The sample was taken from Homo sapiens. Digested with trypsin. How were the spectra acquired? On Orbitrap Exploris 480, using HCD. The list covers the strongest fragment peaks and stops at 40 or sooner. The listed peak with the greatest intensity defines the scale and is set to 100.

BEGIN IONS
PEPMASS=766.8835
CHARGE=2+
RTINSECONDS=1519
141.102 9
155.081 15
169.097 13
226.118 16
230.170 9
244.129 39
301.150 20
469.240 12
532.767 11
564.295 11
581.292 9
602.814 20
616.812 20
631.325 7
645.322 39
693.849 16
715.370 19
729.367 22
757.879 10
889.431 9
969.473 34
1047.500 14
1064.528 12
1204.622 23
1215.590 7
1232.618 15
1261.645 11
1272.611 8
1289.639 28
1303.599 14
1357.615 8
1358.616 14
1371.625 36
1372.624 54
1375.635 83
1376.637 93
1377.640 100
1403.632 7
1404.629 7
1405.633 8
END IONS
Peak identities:
y_3-H2O	226.118
y_3	244.129
y_4	301.150
y_6	469.240
b_8++	532.767
b_3	564.295
b_9++	581.292
b_10++	616.812
b_11++	645.322
b_12++	693.849
b_13++	729.367
precursor-H2O++	757.879
b_6-NH3	889.431
y_11	969.473
b_8-NH3	1047.500
b_8	1064.528
a_10	1204.622
b_10-NH3	1215.590
b_10	1232.618
a_11	1261.645
b_11-NH3	1272.611
b_11	1289.639
Leading candidate: (tmtpro)-SGDRGETGPAGPAG, almost certain, 99%
PTMs: a TMTpro tag on the N-terminus
Molecular formula: C56[13C]7H102N18[15N]2O24
Calculated mass: 1531.7551 Da
Precursor mass error: -1.8 ppm
Cleavages seen: 7 of 13
Species: Homo sapiens
Precursor neutral mass: 1531.752 Da
Termini: one end was not made by the enzyme
Residues the ladder does not order: S1-D3, R4-G8